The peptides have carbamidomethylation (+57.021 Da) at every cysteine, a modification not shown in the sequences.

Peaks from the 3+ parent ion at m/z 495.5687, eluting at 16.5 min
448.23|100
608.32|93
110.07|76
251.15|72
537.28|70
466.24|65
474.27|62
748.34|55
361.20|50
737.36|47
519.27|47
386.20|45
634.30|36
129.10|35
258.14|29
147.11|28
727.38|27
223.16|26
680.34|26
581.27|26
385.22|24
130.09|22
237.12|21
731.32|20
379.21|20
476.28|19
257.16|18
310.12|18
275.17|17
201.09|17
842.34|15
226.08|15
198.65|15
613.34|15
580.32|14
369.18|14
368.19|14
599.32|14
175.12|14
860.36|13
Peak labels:
147.11  y1 +K
275.17  y2 +Q
474.27  y4 +AQ
634.30  y5 +C
748.34  y6 +N
251.15  b2 +HL
379.21  b3 +Q
466.24  b4 +S
537.28  b5 +A
608.32  b6 +A
737.36  b7 +E
129.10  y1-H2O
130.09  y1-NH3
257.16  y2-H2O
258.14  y2-NH3
385.22  y3-H2O
386.20  y3-NH3
731.32  y6-NH3
860.36  y7-NH3
361.20  b3-H2O
448.23  b4-H2O
519.27  b5-H2O
223.16  a2
580.32  a6
201.09  int(AE)
110.07  immonium H
Hits:
* HLQSAAENCAQQK | 99%
Modifications: only the fixed ones | Elemental formula: C59H97N21O22S | Monoisotopic mass: 1483.6838 Da | Precursor mass error: +0.3 ppm | Bonds covered: 10 of 12 | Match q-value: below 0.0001 | Observed mass: 1483.684 Da | Residues the ladder does not order: H1-L2, A10-Q11

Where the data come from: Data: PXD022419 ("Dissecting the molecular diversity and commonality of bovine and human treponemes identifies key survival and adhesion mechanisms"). Conditions of this sample: organism: Treponema phagedenis; material: cell pellet. Protease: trypsin. The instrument was Q Exactive.